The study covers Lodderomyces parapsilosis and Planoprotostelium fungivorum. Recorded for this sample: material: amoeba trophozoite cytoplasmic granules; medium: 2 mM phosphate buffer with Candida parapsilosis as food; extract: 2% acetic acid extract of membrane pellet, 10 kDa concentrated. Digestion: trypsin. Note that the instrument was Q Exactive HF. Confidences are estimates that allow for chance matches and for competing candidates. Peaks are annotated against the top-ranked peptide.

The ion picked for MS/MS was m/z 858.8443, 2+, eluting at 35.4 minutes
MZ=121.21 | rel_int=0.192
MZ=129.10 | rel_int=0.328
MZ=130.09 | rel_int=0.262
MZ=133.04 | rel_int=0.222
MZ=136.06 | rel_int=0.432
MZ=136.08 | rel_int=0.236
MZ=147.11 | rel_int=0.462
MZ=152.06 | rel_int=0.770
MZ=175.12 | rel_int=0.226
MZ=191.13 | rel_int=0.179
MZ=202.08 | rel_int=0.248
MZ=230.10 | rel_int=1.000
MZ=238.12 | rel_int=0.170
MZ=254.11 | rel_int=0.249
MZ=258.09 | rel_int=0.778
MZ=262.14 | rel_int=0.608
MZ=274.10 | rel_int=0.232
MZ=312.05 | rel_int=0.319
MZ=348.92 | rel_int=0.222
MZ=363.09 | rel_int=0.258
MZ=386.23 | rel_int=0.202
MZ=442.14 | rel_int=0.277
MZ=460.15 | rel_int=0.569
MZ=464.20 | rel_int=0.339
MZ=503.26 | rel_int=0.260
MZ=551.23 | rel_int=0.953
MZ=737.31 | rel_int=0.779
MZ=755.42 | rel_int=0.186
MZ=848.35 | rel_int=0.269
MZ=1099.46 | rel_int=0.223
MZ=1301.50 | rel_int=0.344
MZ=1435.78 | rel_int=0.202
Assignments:
y1 +K 147.11
y2 +D 262.14
y4 +SD 464.20
y5 +S 551.23
y6 +W 737.31
y9 +AYQ 1099.46
y1-H2O 129.10
y1-NH3 130.09
b3-H2O 238.12
int(SDA) 274.10
int(C(+57.02)SD) 363.09
int(PC(+57.02)SD) 460.15
C(cam) immonium 133.04
Y immonium 136.08
Peptide: GTPC(+57.02)SDAYQWSSDDK 90%
Mods: carbamidomethylation on C4
Formula: C71H101N19O29S
Mass error: +0.4 ppm
Matched intensity: 47%
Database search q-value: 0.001
Observed mass: 1715.674 Da